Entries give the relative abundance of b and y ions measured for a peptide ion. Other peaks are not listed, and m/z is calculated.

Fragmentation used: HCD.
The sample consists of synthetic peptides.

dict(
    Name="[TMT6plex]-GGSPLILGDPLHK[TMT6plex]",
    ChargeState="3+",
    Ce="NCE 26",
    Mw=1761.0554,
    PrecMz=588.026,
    mzs=[257.171, 313.713, 362.239, 376.276, 419.753, 431.245, 448.264, 504.806, 513.335, 561.348, 626.419, 641.382, 666.416, 693.901, 723.471, 754.466, 838.498, 867.550, 895.520, 924.572, 1008.604, 1039.599, 1249.735],
    intensities=[320, 30, 999, 210, 110, 40, 150, 160, 270, 40, 70, 330, 20, 90, 240, 280, 40, 70, 130, 50, 50, 360, 40],
    ann=["y2++", "y3++", "y4++", "y1", "y5++", "b3", "y6++", "y7++", "y2", "y8++", "y3", "b5", "y10++", "b12++", "y4", "b6", "y5", "b7", "y6", "b8", "y7", "b9", "b11"]
)

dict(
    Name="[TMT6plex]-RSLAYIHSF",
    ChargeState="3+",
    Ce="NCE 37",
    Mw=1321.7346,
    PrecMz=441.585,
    mzs=[166.086, 193.639, 237.155, 253.118, 293.697, 329.216, 386.271, 390.177, 410.748, 467.290, 535.819, 579.335, 586.387, 657.424, 820.488, 933.572],
    intensities=[310, 40, 40, 140, 20, 200, 30, 40, 999, 460, 20, 10, 20, 290, 839, 120],
    ann=["y1", "b1++", "b2++", "y2", "b3++", "b4++", "b1", "y3", "b5++", "b6++", "b7++", "b8++", "b3", "b4", "b5", "b6"]
)

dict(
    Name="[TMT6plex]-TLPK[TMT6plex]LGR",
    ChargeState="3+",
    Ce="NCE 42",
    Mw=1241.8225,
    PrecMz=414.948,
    mzs=[175.119, 232.140, 331.218, 345.224, 351.745, 400.271, 444.302, 449.810, 456.813, 506.352, 702.482, 799.535],
    intensities=[999, 240, 879, 210, 30, 649, 799, 769, 210, 80, 20, 160],
    ann=["y1", "y2", "b1", "y3", "y4++", "y5++", "b2", "b4++", "y6++", "b5++", "y4", "y5"]
)

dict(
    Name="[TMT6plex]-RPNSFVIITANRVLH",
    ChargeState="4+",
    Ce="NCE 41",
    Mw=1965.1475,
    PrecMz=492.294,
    mzs=[156.077, 193.639, 269.161, 299.187, 319.690, 342.703, 355.209, 368.229, 386.271, 405.733, 416.237, 462.275, 465.772, 522.314, 533.649, 566.672, 578.856, 604.367, 629.379, 638.373, 664.898, 684.399, 709.410, 721.919, 810.458, 831.467, 923.542, 930.536, 1043.620],
    intensities=[959, 20, 100, 20, 10, 140, 20, 20, 40, 30, 629, 20, 999, 500, 280, 100, 90, 30, 60, 80, 20, 10, 130, 20, 190, 80, 40, 120, 40],
    ann=["y1", "b1++", "y2", "b3++", "y5++", "b4++", "y6++", "y3", "b1", "y7++", "b5++", "y8++", "b6++", "b7++", "b12+++", "b13+++", "b8++", "b14+++", "b9++", "y5", "b10++", "b4", "y6", "b11++", "y7", "b5", "y8", "b6", "b7"]
)

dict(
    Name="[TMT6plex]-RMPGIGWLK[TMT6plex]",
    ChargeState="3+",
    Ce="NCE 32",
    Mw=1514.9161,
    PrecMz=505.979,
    mzs=[193.639, 245.184, 259.160, 307.686, 336.197, 338.223, 376.276, 386.271, 392.739, 421.249, 489.360, 514.289, 517.312, 570.831, 671.386, 675.439, 732.461, 784.470, 841.492, 845.545, 999.619, 1027.571, 1130.659, 1140.655],
    intensities=[100, 20, 100, 20, 130, 50, 869, 60, 150, 240, 999, 320, 30, 190, 170, 220, 470, 110, 170, 40, 140, 70, 30, 30],
    ann=["b1++", "y2++", "b2++", "b3++", "b4++", "y3++", "y1", "b1", "b5++", "b6++", "y2", "b7++", "b2", "b8++", "b4", "y3", "y4", "b5", "b6", "y5", "y7", "b7", "y8", "b8"]
)

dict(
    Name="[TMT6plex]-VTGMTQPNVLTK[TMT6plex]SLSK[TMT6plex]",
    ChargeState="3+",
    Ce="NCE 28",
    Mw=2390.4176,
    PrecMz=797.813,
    mzs=[329.239, 376.276, 463.308, 663.424, 772.992, 847.455, 1032.100],
    intensities=[666, 333, 333, 333, 999, 666, 666],
    ann=["b1", "y1", "y2", "y4", "y10++", "b6", "y15++"]
)

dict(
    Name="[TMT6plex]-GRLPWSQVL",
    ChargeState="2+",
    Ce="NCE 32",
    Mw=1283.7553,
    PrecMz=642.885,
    mzs=[132.102, 231.170, 420.258, 443.293, 463.774, 527.803, 556.377, 577.338, 729.393, 839.509, 926.541, 1054.599],
    intensities=[60, 150, 90, 90, 120, 999, 90, 869, 60, 60, 70, 110],
    ann=["y1", "y2", "b5++", "b2", "b6++", "b7++", "b3", "b8++", "y6", "b5", "b6", "b7"]
)

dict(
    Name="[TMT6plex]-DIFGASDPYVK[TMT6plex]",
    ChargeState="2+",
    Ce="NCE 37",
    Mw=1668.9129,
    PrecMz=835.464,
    mzs=[345.197, 376.276, 458.281, 475.344, 605.350, 638.407, 662.371, 663.369, 733.408, 735.460, 820.440, 850.487, 935.467, 937.519, 1008.556, 1032.520, 1065.578, 1195.583, 1212.646, 1294.652, 1325.730],
    intensities=[689, 430, 320, 210, 200, 60, 200, 30, 150, 999, 80, 40, 619, 40, 20, 20, 50, 50, 40, 20, 20],
    ann=["b1", "y1", "b2", "y2", "b3", "y3", "b4", "y10++", "b5", "y4", "b6", "y5", "b7", "y6", "y7", "b8", "y8", "b9", "y9", "b10", "y10"]
)

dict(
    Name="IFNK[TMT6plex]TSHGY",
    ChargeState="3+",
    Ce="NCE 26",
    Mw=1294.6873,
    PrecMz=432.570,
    mzs=[182.081, 239.103, 261.160, 376.162, 461.253, 463.194, 518.275, 564.241, 591.809],
    intensities=[40, 30, 80, 120, 110, 60, 869, 120, 999],
    ann=["y1", "y2", "b2", "y3", "y6++", "y4", "y7++", "y5", "y8++"]
)

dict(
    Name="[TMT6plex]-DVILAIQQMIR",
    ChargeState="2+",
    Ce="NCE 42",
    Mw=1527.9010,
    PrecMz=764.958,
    mzs=[175.119, 288.203, 345.197, 419.243, 444.266, 547.302, 557.350, 670.434, 675.361, 741.471, 788.445, 854.555, 859.482, 972.566, 982.613, 1085.650, 1184.718],
    intensities=[679, 80, 999, 80, 559, 80, 549, 490, 80, 709, 100, 270, 160, 280, 90, 170, 170],
    ann=["y1", "y2", "b1", "y3", "b2", "y4", "b3", "b4", "y5", "b5", "y6", "b6", "y7", "y8", "b7", "y9", "y10"]
)

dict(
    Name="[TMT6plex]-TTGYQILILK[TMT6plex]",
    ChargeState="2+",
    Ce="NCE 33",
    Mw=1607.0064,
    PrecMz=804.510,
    mzs=[331.218, 376.276, 432.266, 489.287, 489.360, 602.444, 652.350, 715.528, 780.409, 828.612, 893.493, 956.671, 1006.577, 1119.661, 1176.755, 1232.745, 1277.803],
    intensities=[440, 999, 250, 210, 919, 669, 400, 709, 799, 330, 659, 240, 689, 599, 210, 280, 220],
    ann=["b1", "y1", "b2", "b3", "y2", "y3", "b4", "y4", "b5", "y5", "b6", "y6", "b7", "b8", "y8", "b9", "y9"]
)

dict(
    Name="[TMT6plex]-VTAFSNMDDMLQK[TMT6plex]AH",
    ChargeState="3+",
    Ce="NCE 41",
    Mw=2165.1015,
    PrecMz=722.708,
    mzs=[156.077, 227.114, 292.690, 329.239, 430.286, 501.323, 584.372, 648.392, 712.430, 735.424, 825.514, 849.467, 970.505, 980.507, 1071.582, 1095.534, 1186.609, 1210.561, 1341.602],
    intensities=[999, 160, 20, 260, 250, 609, 170, 410, 130, 240, 100, 280, 20, 30, 20, 60, 30, 180, 30],
    ann=["y1", "y2", "y3++", "b1", "b2", "b3", "y3", "b4", "y4", "b5", "y5", "b6", "b13++", "b7", "y7", "b8", "y8", "b9", "b10"]
)

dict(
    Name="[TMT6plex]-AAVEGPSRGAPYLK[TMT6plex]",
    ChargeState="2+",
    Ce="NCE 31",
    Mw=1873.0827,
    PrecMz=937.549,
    mzs=[301.207, 372.244, 376.276, 471.313, 489.360, 600.355, 609.364, 637.875, 657.377, 693.372, 702.396, 749.476, 749.914, 787.449, 820.513, 877.534, 997.563, 1054.584, 1125.621, 1217.720, 1274.742, 1385.737, 1403.784, 1498.822, 1502.853, 1573.890],
    intensities=[140, 170, 360, 180, 90, 360, 20, 999, 70, 60, 70, 250, 160, 60, 50, 160, 100, 30, 200, 40, 310, 60, 130, 130, 80, 90],
    ann=["b1", "b2", "y1", "b3", "y2", "b4", "y9++", "y10++", "b5", "b12++", "y11++", "y4", "b13++", "y13++", "y5", "y6", "b8", "b9", "b10", "y9", "y10", "b12", "y11", "b13", "y12", "y13"]
)

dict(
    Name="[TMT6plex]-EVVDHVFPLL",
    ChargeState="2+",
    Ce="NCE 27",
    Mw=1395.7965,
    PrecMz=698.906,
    mzs=[245.186, 342.239, 359.213, 405.221, 454.756, 458.281, 489.307, 528.290, 557.350, 576.816, 633.358, 672.377, 725.434, 809.435, 908.504, 1055.572],
    intensities=[50, 999, 20, 400, 569, 10, 360, 769, 20, 150, 370, 110, 10, 180, 350, 639],
    ann=["y2", "y3", "b1", "b5++", "b6++", "b2", "y4", "b7++", "b3", "b8++", "b9++", "b4", "y6", "b5", "b6", "b7"]
)